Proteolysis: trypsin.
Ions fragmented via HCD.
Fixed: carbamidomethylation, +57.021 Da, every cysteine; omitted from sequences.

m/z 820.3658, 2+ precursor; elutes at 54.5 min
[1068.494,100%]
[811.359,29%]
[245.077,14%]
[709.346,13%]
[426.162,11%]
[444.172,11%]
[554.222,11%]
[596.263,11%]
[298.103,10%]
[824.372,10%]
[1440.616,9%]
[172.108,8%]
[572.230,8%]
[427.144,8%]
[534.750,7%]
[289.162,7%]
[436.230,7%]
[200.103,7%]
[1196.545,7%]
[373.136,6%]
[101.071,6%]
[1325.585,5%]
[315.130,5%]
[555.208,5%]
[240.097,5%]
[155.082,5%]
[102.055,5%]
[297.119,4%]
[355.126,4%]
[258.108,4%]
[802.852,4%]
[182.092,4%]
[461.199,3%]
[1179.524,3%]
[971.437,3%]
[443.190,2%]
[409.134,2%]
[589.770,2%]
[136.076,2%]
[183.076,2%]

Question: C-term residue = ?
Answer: It is arginine (R).

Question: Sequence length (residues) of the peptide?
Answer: Peptide length = 14 residues.

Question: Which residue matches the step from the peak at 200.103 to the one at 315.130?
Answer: gap=115.027; residue=aspartate (D); residue mass=115.027

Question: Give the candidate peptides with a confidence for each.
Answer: {"QADEQPFDLCFGGR": "99%"}

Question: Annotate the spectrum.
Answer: a1 = 101.07 | Imm-E = 102.06 | a2 = 172.11 | b2-H2O = 182.09 | b2-NH3 = 183.08 | b2 = 200.10 | EQ-H2O internal = 240.10 | DE internal = 245.08 | EQ internal = 258.11 | y3 = 289.16 | b3-H2O = 297.12 | b3-NH3 = 298.10 | b3 = 315.13 | DEQ-H2O internal = 355.13 | DEQ internal = 373.14 | b4-H2O = 426.16 | b4-NH3 = 427.14 | y4 = 436.23 | b4 = 444.17 | y9(2+) = 534.75 | b5-H2O = 554.22 | b5-NH3 = 555.21 | b5 = 572.23 | y10-H2O(2+) = 589.77 | y5 = 596.26 | y6 = 709.35 | prec-H2O(2+) = 811.36 | y7 = 824.37 | y8 = 971.44 | y9 = 1068.49 | y10-NH3 = 1179.52 | y10 = 1196.55 | y11 = 1325.59 | y12 = 1440.62

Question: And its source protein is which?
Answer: Peroxisome proliferator-activated receptor gamma coactivator-related protein 1 (PPRC1, Q5VV67), residues 1606 to 1619.

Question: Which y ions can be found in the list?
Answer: y3, y4, y5, y6, y7, y8, y9, y10, y11 and y12.

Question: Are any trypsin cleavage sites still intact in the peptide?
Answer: There are none.

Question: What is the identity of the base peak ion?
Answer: The peak at m/z 1068.494 belongs to y9, i.e. the last 9 residues (PFDLCFGGR), charge 1+.